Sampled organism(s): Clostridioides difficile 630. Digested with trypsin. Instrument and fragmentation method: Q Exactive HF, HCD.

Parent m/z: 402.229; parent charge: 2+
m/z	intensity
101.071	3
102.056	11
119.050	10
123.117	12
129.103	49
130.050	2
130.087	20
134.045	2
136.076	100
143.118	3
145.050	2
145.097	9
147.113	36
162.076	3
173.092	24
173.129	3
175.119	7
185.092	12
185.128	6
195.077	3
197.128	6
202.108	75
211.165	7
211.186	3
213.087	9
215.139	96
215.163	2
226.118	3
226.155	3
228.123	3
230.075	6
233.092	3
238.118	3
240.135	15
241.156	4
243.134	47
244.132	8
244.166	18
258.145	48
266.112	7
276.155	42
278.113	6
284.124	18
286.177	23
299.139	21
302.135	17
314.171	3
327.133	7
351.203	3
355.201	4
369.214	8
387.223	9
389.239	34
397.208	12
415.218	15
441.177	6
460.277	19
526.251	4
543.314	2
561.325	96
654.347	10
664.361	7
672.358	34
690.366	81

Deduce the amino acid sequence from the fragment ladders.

Neutral precursor mass: 802.443 Da, from m/z 402.229 at charge 2+.

In the y series, reading runs from the C-terminus and begins at water plus a proton (19.018):
y1 147.113: +128.095 = K
y2 276.155: +129.042 = E
y3 389.239: +113.084 = L/I
y4 460.277: +71.038 = A
y5 561.325: +101.048 = T
y6 690.366: +129.041 = E
MH+ exceeds the last y ion by 113.08, corresponding to L/I

b series from the N-terminal end, starting value H+ (1.007):
b2 243.134: +242.127 = possibly E + L/I, or K + N (order not shown)
b4 415.218: +172.084 = possibly A + T (order not shown)
Last b -> MH+ - H2O (whole peptide): 370.22 = a gap of unknown composition

The peptide that matches is IETALEK, with a calculated mass of 802.444 Da. These steps cannot tell L from I.

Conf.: very high, 99%
Ions assigned: a(2) (215.139); y(5) (561.325); y(6) (690.366); y(1)-H2O (129.103); y(2)-H2O (258.145); b(2) (243.134); y(2) (276.155); y(1) (147.113); y(6)-H2O (672.358); y(3) (389.239); int. TA (173.092); int. TAL (286.177); y(1)-NH3 (130.087); y(4) (460.277); int. ETA-H2O (284.124); int. ETA (302.135); b(4) (415.218); b(4)-H2O (397.208); immonium E (102.056); int. TA-CO (145.097); a(4) (387.223); int. AL (185.128); int. ALE (314.171); y(5)-H2O (543.314)